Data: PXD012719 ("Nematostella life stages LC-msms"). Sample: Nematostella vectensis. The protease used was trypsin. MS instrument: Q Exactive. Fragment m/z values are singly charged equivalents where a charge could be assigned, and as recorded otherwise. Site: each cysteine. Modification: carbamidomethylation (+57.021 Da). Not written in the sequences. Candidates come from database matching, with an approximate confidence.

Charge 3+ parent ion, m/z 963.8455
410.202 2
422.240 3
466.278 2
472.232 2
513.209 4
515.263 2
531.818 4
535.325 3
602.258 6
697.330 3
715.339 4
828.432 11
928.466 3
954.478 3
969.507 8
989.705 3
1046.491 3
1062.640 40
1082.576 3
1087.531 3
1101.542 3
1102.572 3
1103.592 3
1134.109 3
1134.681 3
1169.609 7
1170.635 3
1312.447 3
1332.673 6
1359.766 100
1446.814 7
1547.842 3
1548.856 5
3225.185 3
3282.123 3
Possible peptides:
* ASWEGALICLLQTSPEAPGIFLLFQK (0.90)
Elemental formula: C135H209N31O37S | Monoisotopic mass: 2888.5146 Da | Share of listed intensity explained: 74% | Cleavages seen: 10 of 25 | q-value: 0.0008 | Species: Nematostella vectensis
Peak labels: 422.240 y3 | 513.209 b5-H2O | 515.263 internal CLLQ | 531.818 y9 2+ | 535.325 y4 | 602.258 b6 | 697.330 b7-H2O | 715.339 b7 | 828.432 b8 | 1062.640 y9 | 1101.542 b10 | 1359.766 y12 | 1446.814 y13 | 1547.842 y14 | 1548.856 y14 isotope